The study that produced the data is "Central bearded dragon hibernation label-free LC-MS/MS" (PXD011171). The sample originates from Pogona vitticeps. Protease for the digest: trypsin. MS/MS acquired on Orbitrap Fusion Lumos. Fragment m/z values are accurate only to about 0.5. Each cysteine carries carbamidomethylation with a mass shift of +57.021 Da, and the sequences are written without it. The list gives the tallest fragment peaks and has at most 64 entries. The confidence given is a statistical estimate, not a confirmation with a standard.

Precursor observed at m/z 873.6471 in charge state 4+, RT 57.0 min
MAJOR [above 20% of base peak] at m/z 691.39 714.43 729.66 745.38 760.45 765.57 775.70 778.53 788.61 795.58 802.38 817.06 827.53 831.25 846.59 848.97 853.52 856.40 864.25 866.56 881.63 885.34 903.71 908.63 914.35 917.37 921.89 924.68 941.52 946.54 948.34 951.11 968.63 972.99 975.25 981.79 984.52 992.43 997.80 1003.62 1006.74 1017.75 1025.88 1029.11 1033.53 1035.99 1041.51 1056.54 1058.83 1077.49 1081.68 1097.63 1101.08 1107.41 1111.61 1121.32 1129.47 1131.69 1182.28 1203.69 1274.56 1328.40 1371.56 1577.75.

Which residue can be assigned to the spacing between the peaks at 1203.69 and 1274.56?
The gap is 70.87, which matches alanine (A), residue mass 71.04.

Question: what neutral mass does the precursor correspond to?
3490.559 Da, i.e. (m/z − 1.00728) × 4.

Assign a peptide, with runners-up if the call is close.
SPEADSYSYETVEQVTKSSEAFDYSSEKATR (confidence 0.99)

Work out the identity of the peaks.
691.39 → y6
778.53 → y7
941.52 → y8
1056.54 → y9
1203.69 → y10
1274.56 → y11
1577.75 → y14
853.52 → y15^2+
1017.75 → y18^2+
1131.69 → y20^2+
1182.28 → y21^2+
1328.40 → y23^2+
1129.47 → b10

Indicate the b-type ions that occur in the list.
b10.

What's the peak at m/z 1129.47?
The ion observed at m/z 1129.47 is b10. It represents the first 10 residues (SPEADSYSYE), charge 1+.

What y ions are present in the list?
y6, y7, y8, y9, y10, y11, y14, y15, y18, y20, y21 and y23.